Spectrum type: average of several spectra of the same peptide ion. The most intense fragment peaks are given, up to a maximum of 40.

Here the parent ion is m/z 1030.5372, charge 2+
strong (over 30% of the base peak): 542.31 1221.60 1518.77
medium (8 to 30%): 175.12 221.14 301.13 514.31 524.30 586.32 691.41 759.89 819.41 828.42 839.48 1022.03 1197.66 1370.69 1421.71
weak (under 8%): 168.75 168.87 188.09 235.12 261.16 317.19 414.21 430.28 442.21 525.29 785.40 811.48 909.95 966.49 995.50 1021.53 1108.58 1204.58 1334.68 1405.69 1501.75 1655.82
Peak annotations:
- y1, 175.12
- y3, 317.19
- y4, 430.28
- y9, 995.50
- y11, 1221.60
- y12, 1334.68
- y13, 1421.71
- y14, 1518.77
- y14(2+), 759.89
- y15, 1655.82
- y15(2+), 828.42
- y16(2+), 909.95
- y17(2+), 966.49
- b4, 542.31
- b7, 839.48
- b13, 1501.75
- y11-17, 1204.58
- y15-18(2+), 819.41
- b4-18, 524.30
- a4, 514.31
- a7, 811.48
- parent-18(2+), 1021.53
- parent-17(2+), 1022.03
- HP internal, 235.12
- YH internal, 301.13
- LYH internal, 414.21
Proposed sequence: KLYHPSLPENQGHEIAAR - 0.99
Elemental formula: C91H142N28O27

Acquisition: The material is from Escherichia coli. Frag. method: HCD.